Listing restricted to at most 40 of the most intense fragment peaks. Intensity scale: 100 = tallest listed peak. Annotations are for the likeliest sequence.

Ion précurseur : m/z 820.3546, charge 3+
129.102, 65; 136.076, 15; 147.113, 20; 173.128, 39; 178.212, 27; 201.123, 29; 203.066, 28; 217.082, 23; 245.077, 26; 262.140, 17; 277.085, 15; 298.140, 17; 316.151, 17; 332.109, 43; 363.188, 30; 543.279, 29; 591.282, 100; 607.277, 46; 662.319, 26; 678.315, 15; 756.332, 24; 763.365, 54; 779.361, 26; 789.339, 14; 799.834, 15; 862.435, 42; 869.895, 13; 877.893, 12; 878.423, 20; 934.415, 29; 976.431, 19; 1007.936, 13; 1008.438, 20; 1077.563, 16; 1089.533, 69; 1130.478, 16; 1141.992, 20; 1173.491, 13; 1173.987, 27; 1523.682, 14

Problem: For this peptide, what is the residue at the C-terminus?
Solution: Lysine (K).

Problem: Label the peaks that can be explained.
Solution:
y1	147.113
y2	262.140
y3	363.188
y5	591.282
y6	662.319
y7	763.365
y8	862.435
y10	1077.563
y14	1523.682
y16^2	869.895
y17^2	934.415
y18^2	1007.936
y21^2	1173.491
b2	201.123
b3	316.151
y1-H2O	129.102
b3-H2O	298.140
a2	173.128
int(SD)	203.066
int(TD)	217.082
int(DE)	245.077
int(EM[+15.9949])	277.085
int(SDE)	332.109
y18^2 iso1	1008.438
y21^2 iso1	1173.987

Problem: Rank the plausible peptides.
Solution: ISDEM[+15.9949]ENTSDEDSKVTAPMTDK
Confidence: 0.99

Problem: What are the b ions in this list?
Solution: b2 and b3.

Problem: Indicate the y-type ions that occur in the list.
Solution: y1, y2, y3, y5, y6, y7, y8, y10, y14, y16, y17, y18 and y21.